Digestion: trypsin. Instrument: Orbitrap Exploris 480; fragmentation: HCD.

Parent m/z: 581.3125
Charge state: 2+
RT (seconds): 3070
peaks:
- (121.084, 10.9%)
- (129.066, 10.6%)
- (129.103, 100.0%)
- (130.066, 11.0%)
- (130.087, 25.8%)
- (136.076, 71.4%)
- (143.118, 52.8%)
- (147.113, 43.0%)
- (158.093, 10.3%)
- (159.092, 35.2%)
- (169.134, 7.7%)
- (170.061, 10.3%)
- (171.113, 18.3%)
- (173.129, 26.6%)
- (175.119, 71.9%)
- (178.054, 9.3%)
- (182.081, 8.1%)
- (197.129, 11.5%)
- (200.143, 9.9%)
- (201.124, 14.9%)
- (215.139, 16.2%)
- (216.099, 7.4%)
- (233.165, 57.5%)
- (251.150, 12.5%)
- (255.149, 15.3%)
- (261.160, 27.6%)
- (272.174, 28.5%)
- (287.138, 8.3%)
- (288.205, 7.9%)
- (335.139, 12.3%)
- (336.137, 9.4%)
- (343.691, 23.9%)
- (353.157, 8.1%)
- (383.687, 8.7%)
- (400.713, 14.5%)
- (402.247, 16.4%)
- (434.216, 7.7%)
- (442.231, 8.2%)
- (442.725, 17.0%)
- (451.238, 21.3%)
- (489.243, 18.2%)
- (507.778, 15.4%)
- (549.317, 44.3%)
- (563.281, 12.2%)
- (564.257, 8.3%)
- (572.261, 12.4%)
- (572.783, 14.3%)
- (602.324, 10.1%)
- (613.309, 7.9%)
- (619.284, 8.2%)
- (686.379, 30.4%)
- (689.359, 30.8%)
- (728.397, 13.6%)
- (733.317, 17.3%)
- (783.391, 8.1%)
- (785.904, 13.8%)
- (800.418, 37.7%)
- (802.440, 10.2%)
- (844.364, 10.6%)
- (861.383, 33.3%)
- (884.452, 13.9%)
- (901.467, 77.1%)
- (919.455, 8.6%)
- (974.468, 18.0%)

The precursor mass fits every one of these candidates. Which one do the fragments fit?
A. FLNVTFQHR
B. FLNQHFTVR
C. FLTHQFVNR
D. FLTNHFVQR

The answer is D. Per candidate, the matched b and y ions number 5 for A, 5 for B, 7 for C and 12 for D.

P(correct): 0.99
Peaks accounted for: y1 at 175.119; y3 at 402.247; y4 at 549.317; y5 at 686.379; y5^2+ at 343.691; y6 at 800.418; y6^2+ at 400.713; y7 at 901.467; y7^2+ at 451.238; y8^2+ at 507.778; b2 at 261.160; b5 at 613.309; y1-NH3 at 158.093; y6-NH3 at 783.391; y7-H2O^2+ at 442.231; y7-NH3^2+ at 442.725; a2 at 233.165; internal TNH at 353.157